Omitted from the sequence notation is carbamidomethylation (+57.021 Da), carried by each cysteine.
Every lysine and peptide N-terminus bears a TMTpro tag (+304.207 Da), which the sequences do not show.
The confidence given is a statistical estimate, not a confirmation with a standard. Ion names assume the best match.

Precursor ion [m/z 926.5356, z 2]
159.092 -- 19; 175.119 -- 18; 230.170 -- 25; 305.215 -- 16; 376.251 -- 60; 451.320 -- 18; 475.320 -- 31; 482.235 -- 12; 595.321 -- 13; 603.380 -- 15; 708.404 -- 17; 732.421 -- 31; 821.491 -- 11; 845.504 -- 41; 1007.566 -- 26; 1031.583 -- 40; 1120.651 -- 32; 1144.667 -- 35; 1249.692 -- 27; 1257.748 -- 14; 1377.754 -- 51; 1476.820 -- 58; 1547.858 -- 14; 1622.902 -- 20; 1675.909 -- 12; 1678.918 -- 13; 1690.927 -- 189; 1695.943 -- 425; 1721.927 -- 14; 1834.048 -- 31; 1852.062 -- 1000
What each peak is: y1 at 175.12 | y4 at 482.24 | y5 at 595.32 | y6 at 708.40 | y7 at 821.49 | y8 at 1007.57 | y9 at 1120.65 | y10 at 1249.69 | y11 at 1377.75 | y12 at 1476.82 | b1 at 376.25 | b2 at 475.32 | b3 at 603.38 | b4 at 732.42 | b5 at 845.50 | b6 at 1031.58 | b7 at 1144.67 | b8 at 1257.75 | precursor at 1852.06 | imm W at 159.09 | intact tag at 305.22
Best candidate: AVQELWILLYGSR [almost certain]
PTMs: only the fixed ones | Molecular formula: C81[13C]7H139N19[15N]2O22 | Calculated monoisotopic mass: 1851.0579 Da | Share of listed intensity explained: 67% | Species: Python bivittatus | Residues whose order the peaks leave open: Y10-S12

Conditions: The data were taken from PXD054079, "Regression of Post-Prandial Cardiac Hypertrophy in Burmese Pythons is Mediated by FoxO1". Biological source: Python bivittatus. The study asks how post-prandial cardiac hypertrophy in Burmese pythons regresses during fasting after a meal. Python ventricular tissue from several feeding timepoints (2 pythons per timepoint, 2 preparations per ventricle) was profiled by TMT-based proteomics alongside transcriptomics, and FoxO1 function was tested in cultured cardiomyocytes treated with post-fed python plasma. Experimental condition: material: heart ventricle tissue; mixed: pooled feeding timepoints (TMT multiplex). The protease here was trypsin. The instrument in this experiment was Q Exactive HF-X. Processing: isotope clusters collapsed and converted to charge 1; other peaks left as measured.